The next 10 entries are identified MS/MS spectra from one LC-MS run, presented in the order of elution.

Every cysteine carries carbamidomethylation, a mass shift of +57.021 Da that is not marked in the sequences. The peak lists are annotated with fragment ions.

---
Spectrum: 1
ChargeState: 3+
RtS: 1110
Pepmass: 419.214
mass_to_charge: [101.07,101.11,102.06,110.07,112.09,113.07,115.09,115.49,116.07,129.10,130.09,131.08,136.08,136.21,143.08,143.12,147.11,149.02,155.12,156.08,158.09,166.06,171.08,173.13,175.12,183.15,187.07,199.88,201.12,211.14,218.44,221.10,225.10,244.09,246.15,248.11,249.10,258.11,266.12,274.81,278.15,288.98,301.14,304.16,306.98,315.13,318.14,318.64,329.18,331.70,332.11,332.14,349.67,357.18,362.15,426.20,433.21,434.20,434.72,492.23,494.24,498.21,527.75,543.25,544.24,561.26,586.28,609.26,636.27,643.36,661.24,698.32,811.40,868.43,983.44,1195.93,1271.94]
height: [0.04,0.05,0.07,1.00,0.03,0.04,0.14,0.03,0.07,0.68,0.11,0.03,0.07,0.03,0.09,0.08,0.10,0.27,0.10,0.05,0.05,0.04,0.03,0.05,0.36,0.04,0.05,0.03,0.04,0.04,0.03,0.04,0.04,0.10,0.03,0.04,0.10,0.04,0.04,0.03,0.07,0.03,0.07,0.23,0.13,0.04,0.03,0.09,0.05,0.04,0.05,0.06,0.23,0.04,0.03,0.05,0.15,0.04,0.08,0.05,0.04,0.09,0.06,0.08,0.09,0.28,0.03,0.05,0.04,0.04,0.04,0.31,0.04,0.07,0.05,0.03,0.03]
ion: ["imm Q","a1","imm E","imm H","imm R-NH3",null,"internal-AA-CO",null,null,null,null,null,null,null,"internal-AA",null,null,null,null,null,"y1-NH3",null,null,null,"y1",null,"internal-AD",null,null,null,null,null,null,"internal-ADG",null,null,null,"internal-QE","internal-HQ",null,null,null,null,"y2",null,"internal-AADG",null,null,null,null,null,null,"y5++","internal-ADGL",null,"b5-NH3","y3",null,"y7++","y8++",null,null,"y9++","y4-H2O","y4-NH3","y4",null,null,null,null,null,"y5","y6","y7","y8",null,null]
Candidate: KAADGLHQEER isolated at M+2
Match probability: 0.99
Lower-ranked matches: nothing close

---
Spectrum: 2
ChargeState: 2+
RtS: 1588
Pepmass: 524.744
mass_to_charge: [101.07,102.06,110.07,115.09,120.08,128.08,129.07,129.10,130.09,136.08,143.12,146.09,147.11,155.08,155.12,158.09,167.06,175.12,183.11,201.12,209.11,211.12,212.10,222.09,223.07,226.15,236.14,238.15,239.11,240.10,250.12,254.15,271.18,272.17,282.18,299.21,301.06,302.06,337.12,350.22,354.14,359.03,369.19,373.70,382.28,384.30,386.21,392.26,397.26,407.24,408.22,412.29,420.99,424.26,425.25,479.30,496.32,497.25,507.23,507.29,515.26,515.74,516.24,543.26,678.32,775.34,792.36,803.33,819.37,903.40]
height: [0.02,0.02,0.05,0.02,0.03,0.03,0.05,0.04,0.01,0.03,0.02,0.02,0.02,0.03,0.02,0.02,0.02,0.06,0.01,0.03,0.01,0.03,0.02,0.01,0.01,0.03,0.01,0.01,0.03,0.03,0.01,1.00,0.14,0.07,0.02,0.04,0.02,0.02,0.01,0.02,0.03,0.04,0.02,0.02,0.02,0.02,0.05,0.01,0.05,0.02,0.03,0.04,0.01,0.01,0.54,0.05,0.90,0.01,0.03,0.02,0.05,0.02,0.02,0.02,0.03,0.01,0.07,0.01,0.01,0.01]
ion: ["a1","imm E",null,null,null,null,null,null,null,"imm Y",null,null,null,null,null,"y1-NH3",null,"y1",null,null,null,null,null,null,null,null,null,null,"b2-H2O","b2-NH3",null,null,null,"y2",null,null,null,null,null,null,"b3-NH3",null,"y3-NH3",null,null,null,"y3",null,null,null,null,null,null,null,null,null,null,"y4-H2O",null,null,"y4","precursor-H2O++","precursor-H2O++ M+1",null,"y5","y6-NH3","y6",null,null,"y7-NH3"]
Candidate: QQNYENPR
Match probability: 0.90
Lower-ranked matches: nothing close

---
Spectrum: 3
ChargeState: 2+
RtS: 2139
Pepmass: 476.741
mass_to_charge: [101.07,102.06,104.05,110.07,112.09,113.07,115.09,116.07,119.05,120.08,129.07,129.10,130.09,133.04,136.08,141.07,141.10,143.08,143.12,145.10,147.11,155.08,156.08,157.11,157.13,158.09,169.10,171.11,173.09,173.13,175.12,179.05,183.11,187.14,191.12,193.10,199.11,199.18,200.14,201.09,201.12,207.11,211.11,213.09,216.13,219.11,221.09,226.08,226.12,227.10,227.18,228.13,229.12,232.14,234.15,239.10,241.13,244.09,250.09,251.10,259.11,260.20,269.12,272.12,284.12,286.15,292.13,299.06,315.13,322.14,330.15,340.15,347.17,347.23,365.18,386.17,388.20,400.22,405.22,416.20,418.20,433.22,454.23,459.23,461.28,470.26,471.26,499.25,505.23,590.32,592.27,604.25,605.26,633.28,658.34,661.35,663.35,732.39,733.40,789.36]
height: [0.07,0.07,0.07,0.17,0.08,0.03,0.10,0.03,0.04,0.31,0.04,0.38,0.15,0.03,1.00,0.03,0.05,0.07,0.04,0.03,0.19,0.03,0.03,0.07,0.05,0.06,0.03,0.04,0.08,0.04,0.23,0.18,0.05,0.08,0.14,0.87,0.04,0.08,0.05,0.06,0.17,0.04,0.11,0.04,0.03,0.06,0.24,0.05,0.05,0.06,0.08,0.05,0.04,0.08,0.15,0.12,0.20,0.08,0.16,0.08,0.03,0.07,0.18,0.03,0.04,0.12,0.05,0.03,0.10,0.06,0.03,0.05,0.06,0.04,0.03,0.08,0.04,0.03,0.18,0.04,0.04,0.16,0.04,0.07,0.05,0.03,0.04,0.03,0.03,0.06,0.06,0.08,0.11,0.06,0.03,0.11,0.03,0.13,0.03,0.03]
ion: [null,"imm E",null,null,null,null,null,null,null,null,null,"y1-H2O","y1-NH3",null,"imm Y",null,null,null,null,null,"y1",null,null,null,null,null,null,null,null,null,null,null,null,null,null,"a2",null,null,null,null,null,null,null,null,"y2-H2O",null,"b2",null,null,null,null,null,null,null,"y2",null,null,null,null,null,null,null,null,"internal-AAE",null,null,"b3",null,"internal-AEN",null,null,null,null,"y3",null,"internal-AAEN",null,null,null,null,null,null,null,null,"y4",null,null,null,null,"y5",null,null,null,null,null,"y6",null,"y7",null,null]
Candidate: GYAAENISK
Match probability: 0.99
Lower-ranked matches: nothing close

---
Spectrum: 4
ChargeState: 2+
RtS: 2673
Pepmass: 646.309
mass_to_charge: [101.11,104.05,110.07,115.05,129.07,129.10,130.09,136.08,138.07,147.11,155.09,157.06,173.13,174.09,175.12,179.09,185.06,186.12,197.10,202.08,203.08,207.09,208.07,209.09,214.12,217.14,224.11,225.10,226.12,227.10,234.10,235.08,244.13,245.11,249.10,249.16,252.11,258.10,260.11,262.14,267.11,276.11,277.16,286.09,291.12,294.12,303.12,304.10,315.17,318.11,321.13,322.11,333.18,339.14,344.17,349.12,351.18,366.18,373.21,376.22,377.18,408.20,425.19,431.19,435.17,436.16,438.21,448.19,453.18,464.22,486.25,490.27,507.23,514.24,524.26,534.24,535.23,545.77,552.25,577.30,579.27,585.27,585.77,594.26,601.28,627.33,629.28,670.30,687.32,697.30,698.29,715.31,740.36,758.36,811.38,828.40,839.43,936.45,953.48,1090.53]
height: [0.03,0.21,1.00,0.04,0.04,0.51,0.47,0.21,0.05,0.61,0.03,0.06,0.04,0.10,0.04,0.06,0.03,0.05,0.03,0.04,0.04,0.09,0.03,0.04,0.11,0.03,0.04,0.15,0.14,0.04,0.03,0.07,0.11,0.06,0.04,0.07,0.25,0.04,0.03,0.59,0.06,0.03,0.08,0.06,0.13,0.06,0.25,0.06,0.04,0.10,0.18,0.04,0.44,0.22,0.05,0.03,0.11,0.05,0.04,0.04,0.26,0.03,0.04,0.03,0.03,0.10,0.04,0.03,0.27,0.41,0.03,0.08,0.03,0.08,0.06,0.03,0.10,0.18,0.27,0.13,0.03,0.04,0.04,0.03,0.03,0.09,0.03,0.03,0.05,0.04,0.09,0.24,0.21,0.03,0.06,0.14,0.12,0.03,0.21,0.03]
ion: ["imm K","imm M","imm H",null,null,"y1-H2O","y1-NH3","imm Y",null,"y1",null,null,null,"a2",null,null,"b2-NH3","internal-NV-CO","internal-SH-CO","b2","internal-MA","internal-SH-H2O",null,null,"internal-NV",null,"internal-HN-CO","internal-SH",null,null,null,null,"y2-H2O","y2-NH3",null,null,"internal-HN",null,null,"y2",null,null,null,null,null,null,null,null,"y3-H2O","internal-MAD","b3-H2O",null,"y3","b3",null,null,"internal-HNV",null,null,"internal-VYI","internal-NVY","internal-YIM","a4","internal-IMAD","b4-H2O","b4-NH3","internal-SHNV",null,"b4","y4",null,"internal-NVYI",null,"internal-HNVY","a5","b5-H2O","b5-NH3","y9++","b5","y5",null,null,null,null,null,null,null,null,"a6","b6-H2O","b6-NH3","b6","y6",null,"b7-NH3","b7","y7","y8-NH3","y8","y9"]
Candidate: NSHNVYIMADK
Match probability: 0.99
Lower-ranked matches: nothing close

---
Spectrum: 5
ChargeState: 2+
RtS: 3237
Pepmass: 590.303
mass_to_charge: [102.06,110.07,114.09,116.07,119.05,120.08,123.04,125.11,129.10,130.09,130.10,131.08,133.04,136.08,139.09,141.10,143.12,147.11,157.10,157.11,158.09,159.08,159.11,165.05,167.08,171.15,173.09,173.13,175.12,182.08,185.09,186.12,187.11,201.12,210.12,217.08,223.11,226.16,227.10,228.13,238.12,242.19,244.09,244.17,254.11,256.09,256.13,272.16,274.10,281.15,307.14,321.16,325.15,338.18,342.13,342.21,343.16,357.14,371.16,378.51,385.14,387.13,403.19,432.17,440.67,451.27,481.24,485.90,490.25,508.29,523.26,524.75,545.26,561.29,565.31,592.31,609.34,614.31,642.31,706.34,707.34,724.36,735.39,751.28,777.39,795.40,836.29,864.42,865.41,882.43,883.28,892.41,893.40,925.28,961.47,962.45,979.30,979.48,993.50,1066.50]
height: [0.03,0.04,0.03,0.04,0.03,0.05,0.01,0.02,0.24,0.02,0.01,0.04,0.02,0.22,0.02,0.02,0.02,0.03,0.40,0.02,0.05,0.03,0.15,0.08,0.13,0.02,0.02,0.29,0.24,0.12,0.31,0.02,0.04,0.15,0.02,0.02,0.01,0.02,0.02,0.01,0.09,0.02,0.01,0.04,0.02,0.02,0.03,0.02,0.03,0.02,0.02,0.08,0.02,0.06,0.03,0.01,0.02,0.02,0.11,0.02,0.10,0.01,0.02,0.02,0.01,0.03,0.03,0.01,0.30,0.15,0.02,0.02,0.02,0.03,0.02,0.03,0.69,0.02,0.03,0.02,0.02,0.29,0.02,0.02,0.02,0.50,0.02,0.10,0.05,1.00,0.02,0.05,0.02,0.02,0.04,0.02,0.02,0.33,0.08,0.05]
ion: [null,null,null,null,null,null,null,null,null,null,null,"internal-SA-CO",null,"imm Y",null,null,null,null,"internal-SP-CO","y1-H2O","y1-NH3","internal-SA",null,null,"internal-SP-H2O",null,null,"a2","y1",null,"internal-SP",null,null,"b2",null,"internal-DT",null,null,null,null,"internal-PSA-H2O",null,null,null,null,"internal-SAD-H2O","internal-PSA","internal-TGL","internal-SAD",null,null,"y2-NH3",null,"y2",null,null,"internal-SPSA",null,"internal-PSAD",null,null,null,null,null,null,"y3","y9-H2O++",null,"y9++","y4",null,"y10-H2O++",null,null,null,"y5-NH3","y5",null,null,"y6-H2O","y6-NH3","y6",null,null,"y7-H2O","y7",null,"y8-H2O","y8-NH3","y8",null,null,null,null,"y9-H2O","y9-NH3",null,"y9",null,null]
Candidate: ISPSADTGLYR
Match probability: 0.99
Lower-ranked matches: nothing close

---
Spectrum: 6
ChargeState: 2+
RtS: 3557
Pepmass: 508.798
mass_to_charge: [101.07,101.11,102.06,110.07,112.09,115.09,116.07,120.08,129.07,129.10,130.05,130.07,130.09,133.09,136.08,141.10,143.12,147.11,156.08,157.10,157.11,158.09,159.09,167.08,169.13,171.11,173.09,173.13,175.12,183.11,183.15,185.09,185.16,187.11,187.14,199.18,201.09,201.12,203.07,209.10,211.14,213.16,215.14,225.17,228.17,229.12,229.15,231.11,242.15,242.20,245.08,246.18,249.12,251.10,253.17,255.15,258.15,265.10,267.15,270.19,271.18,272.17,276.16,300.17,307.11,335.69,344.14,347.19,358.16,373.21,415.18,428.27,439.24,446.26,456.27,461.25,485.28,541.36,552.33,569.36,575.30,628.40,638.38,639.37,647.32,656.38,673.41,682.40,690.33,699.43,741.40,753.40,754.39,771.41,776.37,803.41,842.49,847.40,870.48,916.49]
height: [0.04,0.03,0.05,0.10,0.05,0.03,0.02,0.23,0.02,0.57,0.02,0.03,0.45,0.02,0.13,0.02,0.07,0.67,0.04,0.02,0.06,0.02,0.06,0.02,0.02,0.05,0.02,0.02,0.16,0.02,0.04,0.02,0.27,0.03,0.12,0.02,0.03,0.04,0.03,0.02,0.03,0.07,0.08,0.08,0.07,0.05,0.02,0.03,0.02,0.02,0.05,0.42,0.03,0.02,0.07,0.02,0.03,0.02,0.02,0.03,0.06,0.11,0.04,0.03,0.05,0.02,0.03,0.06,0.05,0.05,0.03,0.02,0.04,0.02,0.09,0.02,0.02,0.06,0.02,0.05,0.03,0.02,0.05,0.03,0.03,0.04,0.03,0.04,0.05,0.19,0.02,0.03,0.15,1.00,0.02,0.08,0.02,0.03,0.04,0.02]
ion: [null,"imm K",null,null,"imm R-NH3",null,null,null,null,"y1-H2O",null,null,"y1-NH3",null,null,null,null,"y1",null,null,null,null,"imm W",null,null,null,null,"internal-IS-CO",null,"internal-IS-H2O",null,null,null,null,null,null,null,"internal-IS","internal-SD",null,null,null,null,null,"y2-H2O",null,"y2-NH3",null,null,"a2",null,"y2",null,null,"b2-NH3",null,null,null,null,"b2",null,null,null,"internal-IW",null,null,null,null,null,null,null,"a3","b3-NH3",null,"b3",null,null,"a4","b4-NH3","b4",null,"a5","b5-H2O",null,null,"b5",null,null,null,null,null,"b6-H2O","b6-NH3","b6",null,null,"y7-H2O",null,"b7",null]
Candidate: RIWISDVK
Match probability: 0.99
Lower-ranked matches: nothing close

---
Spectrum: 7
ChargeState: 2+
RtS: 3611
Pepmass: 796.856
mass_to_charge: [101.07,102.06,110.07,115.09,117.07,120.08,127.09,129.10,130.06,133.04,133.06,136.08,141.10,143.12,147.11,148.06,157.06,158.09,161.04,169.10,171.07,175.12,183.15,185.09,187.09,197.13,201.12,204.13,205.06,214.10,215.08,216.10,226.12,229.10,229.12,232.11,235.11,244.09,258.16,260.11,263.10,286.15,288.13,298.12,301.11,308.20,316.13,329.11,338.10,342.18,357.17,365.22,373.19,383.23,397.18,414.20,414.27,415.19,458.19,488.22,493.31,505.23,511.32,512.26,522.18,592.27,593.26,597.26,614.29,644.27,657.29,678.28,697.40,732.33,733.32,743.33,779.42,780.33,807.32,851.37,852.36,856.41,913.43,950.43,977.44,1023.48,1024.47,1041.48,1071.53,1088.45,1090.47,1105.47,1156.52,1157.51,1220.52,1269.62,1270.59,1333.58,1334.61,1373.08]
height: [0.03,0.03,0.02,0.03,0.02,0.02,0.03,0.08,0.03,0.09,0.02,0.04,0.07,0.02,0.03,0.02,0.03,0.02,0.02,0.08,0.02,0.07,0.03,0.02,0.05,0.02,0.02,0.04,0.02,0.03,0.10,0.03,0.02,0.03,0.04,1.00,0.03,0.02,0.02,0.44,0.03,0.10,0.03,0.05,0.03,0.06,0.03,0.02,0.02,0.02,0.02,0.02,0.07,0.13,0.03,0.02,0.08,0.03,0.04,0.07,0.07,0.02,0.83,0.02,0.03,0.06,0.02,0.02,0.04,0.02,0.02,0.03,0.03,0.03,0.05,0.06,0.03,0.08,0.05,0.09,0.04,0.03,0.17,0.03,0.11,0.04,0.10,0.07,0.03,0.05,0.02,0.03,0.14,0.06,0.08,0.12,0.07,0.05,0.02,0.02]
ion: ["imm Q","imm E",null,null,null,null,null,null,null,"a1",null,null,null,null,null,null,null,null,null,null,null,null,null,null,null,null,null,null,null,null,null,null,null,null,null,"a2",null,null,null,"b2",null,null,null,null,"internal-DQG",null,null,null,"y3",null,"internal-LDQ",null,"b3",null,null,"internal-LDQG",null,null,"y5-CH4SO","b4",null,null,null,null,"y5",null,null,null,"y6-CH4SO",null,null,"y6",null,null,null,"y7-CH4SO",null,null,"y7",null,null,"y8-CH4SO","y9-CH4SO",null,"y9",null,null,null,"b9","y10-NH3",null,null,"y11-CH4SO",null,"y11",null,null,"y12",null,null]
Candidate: CVLDQGIERPSM(+15.99)GD
Match probability: 0.99
Lower-ranked matches: nothing close

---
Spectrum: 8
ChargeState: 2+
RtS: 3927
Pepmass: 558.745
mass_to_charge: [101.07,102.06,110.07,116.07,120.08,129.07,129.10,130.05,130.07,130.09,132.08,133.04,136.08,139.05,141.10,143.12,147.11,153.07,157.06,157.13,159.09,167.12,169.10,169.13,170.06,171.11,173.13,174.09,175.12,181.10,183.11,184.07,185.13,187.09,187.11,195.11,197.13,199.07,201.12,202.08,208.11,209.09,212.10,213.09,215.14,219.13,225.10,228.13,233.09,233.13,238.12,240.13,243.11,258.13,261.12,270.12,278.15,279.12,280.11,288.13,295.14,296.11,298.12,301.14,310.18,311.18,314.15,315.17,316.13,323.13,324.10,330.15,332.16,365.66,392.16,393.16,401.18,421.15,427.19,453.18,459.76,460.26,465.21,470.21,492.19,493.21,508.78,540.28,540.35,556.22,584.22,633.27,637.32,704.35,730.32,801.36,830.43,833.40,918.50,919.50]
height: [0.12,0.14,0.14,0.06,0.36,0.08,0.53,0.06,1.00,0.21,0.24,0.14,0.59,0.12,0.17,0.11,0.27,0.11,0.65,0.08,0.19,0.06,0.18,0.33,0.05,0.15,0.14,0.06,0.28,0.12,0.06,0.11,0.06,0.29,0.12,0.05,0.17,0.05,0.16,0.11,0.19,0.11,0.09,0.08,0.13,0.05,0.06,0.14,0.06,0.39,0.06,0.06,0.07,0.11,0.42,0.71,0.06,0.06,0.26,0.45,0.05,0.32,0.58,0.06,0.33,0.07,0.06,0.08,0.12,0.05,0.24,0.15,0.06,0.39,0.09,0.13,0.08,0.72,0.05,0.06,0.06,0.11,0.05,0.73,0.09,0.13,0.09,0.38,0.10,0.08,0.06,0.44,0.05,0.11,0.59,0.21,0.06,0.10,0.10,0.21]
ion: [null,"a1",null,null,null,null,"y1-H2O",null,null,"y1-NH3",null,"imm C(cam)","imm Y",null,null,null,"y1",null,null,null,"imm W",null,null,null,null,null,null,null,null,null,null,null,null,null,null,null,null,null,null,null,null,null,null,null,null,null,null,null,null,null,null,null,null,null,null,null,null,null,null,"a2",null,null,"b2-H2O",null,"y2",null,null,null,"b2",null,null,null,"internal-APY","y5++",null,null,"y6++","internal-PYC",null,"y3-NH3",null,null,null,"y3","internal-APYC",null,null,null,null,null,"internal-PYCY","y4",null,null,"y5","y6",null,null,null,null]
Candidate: EWAPYCYK
Match probability: 0.99
Lower-ranked matches: nothing close

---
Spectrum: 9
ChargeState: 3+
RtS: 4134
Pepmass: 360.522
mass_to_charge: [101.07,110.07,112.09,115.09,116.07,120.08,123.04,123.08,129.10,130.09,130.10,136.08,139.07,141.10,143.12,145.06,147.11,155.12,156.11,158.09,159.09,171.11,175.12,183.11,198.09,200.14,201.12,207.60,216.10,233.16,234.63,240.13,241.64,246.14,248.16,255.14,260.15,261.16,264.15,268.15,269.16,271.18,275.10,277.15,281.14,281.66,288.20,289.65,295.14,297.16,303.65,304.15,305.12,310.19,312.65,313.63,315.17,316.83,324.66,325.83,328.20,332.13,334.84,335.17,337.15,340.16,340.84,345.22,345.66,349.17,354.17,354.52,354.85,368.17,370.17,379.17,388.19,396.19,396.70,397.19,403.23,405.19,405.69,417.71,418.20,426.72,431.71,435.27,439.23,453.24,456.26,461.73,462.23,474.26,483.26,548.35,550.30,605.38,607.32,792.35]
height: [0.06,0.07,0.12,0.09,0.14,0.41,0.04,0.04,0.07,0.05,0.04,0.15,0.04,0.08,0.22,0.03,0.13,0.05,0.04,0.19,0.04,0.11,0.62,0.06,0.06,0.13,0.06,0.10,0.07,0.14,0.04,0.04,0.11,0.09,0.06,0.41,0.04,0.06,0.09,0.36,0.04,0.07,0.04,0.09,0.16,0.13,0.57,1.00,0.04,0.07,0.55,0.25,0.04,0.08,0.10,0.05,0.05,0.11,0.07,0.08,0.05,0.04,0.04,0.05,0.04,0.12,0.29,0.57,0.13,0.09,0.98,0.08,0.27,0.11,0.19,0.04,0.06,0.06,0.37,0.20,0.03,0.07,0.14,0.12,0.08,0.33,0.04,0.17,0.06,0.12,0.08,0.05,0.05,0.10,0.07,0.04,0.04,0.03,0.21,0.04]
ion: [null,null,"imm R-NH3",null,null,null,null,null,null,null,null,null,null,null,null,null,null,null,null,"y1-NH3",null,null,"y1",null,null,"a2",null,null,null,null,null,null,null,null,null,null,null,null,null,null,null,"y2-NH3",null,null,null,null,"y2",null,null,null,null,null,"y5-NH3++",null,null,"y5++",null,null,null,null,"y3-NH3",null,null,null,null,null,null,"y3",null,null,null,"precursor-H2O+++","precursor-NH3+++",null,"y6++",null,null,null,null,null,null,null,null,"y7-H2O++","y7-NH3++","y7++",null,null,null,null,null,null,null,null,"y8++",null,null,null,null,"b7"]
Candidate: NILLNEGIR with a calcium ion in place of two protons (+37.947 Da); the site is not settled
Match probability: 0.90
Lower-ranked matches: nothing close

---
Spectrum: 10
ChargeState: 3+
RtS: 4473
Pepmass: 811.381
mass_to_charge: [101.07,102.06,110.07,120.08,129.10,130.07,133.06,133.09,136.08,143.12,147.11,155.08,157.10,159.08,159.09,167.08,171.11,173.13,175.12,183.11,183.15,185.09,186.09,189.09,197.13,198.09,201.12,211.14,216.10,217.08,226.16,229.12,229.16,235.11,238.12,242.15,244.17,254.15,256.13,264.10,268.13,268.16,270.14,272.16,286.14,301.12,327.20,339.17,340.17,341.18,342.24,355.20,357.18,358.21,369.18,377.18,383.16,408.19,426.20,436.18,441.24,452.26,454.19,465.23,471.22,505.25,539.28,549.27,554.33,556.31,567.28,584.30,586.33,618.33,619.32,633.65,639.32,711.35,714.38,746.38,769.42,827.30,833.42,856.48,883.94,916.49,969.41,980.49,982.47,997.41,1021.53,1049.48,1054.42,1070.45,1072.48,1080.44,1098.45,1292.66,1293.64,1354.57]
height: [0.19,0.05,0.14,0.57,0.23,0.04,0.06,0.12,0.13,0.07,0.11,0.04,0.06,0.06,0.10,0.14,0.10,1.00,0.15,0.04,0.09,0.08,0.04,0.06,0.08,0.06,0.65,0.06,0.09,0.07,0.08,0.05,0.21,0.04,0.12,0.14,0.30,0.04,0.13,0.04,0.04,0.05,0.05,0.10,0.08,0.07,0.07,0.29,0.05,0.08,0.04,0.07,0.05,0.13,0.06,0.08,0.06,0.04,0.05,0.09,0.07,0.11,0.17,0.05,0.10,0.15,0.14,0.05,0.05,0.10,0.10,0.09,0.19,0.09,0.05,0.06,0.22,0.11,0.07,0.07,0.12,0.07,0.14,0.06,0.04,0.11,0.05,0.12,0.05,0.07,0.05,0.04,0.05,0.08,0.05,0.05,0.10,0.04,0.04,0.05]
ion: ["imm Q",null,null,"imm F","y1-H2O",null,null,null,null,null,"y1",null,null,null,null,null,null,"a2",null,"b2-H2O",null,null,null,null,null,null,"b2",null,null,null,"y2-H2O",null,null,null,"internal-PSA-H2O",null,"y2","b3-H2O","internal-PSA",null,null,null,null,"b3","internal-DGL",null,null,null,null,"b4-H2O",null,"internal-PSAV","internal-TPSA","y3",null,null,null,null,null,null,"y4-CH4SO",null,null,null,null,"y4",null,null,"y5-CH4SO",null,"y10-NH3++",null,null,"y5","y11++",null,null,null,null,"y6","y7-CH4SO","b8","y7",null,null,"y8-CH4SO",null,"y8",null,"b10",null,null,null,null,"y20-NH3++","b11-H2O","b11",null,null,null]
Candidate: SLASEDSDGLTPSAVFSQIM(+15.99)NPK with a sodium ion in place of a proton (+21.982 Da) (unlocalised)
Match probability: 0.90
Lower-ranked matches: nothing close

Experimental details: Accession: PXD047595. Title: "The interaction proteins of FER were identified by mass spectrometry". This one is from Arabidopsis thaliana. Sample conditions: genotype: FER-GFP transgenic; treatment: FER-GFP pull-down. The enzyme used for digestion was trypsin. Data were collected with HCD fragmentation on Q Exactive Plus.